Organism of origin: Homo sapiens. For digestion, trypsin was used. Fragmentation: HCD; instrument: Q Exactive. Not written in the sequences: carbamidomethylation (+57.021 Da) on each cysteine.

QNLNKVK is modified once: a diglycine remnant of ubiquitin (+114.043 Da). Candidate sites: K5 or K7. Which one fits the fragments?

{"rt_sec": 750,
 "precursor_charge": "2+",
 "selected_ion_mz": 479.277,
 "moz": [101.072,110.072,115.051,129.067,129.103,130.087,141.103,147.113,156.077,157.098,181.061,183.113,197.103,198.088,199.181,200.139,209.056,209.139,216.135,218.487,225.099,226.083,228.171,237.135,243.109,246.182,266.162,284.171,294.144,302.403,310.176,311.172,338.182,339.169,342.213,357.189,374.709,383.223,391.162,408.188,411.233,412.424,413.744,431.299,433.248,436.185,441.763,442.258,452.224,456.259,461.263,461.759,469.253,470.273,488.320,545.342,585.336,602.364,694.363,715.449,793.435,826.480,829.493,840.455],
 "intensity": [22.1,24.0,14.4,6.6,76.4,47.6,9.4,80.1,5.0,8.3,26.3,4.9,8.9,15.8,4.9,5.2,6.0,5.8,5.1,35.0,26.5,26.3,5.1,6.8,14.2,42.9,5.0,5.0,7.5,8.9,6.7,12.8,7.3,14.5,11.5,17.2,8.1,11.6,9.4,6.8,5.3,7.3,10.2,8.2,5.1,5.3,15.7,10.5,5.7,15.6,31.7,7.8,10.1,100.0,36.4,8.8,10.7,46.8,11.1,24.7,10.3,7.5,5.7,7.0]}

The modification is placed on K5, which gives QNLNK[GG]VK. Compatible with y(1) at 147.113 and y(2) at 246.182: K5. Not compatible: K7.

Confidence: 0.99
Fragment assignments:
- 101.07: a(1)
- 129.10: y(1)-H2O
- 130.09: y(1)-NH3
- 147.11: y(1)
- 225.10: b(2)-H2O
- 226.08: b(2)-NH3
- 228.17: y(2)-H2O
- 243.11: b(2)
- 246.18: y(2)
- 338.18: b(3)-H2O
- 339.17: b(3)-NH3
- 342.21: int(K[GG]V)
- 357.19: int(NK[GG])
- 452.22: b(4)-H2O
- 456.26: int(NK[GG]V)
- 470.27: parent-H2O++
- 488.32: y(3)
- 585.34: y(4)-NH3
- 602.36: y(4)
- 694.36: b(5)-H2O
- 715.45: y(5)
- 793.44: b(6)-H2O
- 829.49: y(6)